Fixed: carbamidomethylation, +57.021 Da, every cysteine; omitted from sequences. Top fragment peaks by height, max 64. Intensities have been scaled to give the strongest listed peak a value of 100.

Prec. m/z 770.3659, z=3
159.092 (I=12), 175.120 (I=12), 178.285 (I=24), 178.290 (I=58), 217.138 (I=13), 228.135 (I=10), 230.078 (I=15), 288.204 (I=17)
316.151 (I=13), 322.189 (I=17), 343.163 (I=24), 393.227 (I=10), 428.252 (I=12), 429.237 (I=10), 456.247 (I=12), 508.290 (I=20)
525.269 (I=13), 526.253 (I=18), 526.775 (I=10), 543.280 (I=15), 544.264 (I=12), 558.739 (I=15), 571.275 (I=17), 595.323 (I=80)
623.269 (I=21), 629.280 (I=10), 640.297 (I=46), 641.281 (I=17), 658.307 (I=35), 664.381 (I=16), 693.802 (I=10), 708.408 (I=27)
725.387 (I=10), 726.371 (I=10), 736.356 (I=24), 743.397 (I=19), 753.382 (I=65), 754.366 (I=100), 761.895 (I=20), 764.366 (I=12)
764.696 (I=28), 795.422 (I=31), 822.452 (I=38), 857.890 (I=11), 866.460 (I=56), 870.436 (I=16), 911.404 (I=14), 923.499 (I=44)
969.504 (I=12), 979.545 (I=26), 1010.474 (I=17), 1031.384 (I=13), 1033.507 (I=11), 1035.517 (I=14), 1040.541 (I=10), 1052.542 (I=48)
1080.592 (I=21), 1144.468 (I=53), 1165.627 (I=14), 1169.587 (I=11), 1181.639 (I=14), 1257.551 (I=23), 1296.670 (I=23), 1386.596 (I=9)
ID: MKDEEWN(-17.03)DIIETNLSSVFR
Confidence: 65%
Also possible: n/a
Fragment assignments: 159.092: imm(W), 175.120: y1, 322.189: y2, 508.290: y4, 526.775: y9++, 595.323: y5, 629.280: b10++, 693.802: b11++, 708.408: y6, 764.366: p-H2O+++, 764.696: p-NH3+++, 822.452: y7, 857.890: b14++, 923.499: y8, 1031.384: b8, 1035.517: y9-NH3, 1052.542: y9, 1144.468: b9, 1165.627: y10, 1257.551: b10, 1386.596: b11

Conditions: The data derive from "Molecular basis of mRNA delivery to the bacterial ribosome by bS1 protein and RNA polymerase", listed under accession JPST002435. The sample was taken from Escherichia coli. Digestion enzyme: trypsin. Fragmentation by HCD; spectra measured on Orbitrap Fusion Lumos.